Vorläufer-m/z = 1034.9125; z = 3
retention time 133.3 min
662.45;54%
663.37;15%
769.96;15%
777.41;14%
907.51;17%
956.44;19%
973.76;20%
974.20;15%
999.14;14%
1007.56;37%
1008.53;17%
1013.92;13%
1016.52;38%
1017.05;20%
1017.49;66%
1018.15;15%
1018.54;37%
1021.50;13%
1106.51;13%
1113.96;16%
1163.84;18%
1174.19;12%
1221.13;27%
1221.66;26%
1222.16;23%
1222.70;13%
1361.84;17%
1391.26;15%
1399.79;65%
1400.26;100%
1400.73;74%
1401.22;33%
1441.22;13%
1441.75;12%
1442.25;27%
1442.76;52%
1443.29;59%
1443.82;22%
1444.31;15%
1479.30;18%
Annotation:
mz,ion
662.45,y6
777.41,y7
1007.56,y9
1106.51,y10
769.96,y11++
956.44,y14++
973.76,y20+++
999.14,b12++
1163.84,b15++
1221.13,b16++
663.37,y6 isotope
1008.53,y9 isotope
Call: LAAELNK[+304.2054]FMLEK[+304.2054]VTEDTSSVLR [90%]
Modifications: an iTRAQ 8-plex tag on K7 and an iTRAQ 8-plex tag on K12; Calculated monoisotopic mass: 3101.7256 Da; Precursor error: -3.2 ppm; Cleavages seen: 7 of 21; Order not fixed by the main ion series: L1-A2, A3-F8, M9-E11, T14-E15, T17-R22

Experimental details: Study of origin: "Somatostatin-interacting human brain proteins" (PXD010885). The material is from Homo sapiens. Sample conditions: material: brain frontal lobe extract; clinical group: non-dementia postmortem; extract: streptavidin affinity capture eluate with biotinylated somatostatin peptide baits; mixed baits: SST28, SST14, SST14Δ7–10 control. The peptides result from digestion with trypsin. Run on Orbitrap Fusion ETD, fragmented with CID. Fragment masses are of low resolution, good to about 0.5 m/z.